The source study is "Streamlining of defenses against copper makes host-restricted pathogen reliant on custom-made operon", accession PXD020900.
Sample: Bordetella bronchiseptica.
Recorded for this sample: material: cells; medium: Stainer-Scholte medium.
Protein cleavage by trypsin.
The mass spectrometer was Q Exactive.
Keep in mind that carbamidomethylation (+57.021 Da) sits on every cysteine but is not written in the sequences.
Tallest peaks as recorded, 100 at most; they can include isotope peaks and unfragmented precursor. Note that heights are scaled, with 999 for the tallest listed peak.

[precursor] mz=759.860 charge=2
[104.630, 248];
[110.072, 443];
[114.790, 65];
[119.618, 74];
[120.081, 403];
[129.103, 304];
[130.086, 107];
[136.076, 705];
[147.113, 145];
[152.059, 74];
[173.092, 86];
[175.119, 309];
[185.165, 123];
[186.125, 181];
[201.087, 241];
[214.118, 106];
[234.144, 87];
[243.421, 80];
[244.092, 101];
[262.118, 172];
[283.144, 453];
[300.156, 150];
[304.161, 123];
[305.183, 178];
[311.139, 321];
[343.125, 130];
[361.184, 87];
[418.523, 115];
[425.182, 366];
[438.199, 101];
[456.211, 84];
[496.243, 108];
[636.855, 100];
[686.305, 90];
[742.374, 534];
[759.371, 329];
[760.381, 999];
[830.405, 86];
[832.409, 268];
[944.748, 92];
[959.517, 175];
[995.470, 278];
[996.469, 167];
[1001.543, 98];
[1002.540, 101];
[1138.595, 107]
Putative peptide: YFNVYGPHEQHK [90%]
PTMs: none | Theoretical neutral mass: 1517.7052 Da | Cleavages seen: 5 of 11 | From protein: ADP-L-glycero-D-manno-heptose-6-epimerase (hldD, Q7WGU9) | Protein's organism: Bordetella bronchiseptica | Order not fixed by the main ion series: Y1-F2, G6-H11
Explained peaks: 147.113 [y1], 832.409 [y7], 995.470 [y8], 311.139 [b2], 425.182 [b3], 129.103 [y1-H2O], 130.086 [y1-NH3], 283.144 [a2], 186.125 [int. NV-CO], 214.118 [int. NV], 262.118 [int. FN], 361.184 [int. FNV], 110.072 [immonium H], 120.081 [immonium F], 136.076 [immonium Y], 996.469 [y8 13C]